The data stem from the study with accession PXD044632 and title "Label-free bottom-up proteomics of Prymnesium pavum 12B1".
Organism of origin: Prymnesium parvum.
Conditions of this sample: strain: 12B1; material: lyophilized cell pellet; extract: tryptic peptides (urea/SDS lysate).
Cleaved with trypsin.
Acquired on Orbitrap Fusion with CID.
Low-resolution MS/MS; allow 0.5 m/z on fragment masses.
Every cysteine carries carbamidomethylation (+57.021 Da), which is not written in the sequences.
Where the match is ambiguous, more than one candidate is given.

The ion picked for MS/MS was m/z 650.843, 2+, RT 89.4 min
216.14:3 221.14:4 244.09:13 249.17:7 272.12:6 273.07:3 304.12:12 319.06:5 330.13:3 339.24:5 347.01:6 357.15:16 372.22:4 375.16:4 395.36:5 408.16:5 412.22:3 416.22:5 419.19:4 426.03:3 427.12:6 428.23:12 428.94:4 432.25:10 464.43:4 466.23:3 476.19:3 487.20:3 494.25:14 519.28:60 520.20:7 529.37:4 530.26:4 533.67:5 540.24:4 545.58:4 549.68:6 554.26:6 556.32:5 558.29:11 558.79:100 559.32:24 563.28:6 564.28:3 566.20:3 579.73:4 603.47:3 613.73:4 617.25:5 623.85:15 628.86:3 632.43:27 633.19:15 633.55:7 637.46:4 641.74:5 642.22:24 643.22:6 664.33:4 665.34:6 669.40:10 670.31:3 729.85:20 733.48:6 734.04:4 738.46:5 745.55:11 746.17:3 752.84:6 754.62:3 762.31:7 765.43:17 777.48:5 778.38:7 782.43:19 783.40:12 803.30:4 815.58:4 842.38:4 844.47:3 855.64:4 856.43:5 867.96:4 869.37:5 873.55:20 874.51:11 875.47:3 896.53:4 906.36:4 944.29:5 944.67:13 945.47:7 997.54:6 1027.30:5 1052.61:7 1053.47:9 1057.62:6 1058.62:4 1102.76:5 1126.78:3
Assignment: NELAQLLSQER - 99%
Modified residues: none
Theoretical neutral mass: 1299.6783 Da
Explained intensity: 36%
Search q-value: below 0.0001
Protein's organism: Prymnesium parvum
Observed mass: 1299.671 Da
Fragment ions: 304.12 y2; 432.25 y3; 519.28 y4; 632.43 y5; 745.55 y6; 873.55 y7; 944.67 y8; 1057.62 y9; 244.09 b2; 357.15 b3; 428.23 b4; 556.32 b5; 669.40 b6; 782.43 b7; 997.54 b9; 339.24 b3-H2O; 765.43 b7-NH3; 216.14 a2; 520.20 y4 13C; 670.31 b6 13C; 783.40 b7 13C; 874.51 y7 13C; 1058.62 y9 13C